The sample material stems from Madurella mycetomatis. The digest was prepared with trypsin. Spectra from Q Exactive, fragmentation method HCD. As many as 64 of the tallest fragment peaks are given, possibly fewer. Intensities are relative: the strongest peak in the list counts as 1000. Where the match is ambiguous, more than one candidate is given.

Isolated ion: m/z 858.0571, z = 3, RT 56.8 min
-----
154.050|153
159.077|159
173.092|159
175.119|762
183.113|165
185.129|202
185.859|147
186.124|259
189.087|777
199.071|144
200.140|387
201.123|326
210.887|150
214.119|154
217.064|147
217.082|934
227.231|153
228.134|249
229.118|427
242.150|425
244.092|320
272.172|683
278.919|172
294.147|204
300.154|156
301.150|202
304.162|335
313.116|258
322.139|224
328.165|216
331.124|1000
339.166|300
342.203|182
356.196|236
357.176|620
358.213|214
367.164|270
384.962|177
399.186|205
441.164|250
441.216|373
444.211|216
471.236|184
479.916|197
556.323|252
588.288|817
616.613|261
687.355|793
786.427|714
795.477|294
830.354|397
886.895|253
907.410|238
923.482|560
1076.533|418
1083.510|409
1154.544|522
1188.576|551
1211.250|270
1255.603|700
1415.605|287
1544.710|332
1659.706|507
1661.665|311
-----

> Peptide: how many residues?
Length: 21 residues.

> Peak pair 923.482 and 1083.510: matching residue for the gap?
They sit 160.028 apart, and that matches cysteine (C) with carbamidomethylation (residue mass 160.031).

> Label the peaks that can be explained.
- y1 +R, 175.119
- y2 +E, 304.162
- y3 +H, 441.216
- y4 +F, 588.288
- y5 +V, 687.355
- y6 +V, 786.427
- y7 +H, 923.482
- y8 +C(+57.02), 1083.510
- y9 +A, 1154.544
- y10 +T, 1255.603
- y11 +C(+57.02), 1415.605
- y13 +DE, 1659.706
- y13++, 830.354
- y14++ +I, 886.895
- b2 +SE, 217.082
- b3 +N, 331.124
- b4 +L, 444.211
- b2-H2O, 199.071
- b3-H2O, 313.116
- a2, 189.087
- int. TA, 173.092
- int. NL-CO, 200.140
- int. DL-CO, 201.123
- int. NL, 228.134
- int. DL, 229.118
- int. LQ, 242.150
- int. EN, 244.092
- int. ENL-H2O, 339.166
- int. DLI, 342.203
- int. ENL, 357.176

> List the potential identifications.
SENLQDLIDEC(+57.02)TAC(+57.02)HVVFHER 0.99

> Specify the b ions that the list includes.
b2, b3 and b4.

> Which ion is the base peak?
m/z 331.124 is due to b3, that is, the first 3 residues (SEN), charge 1+.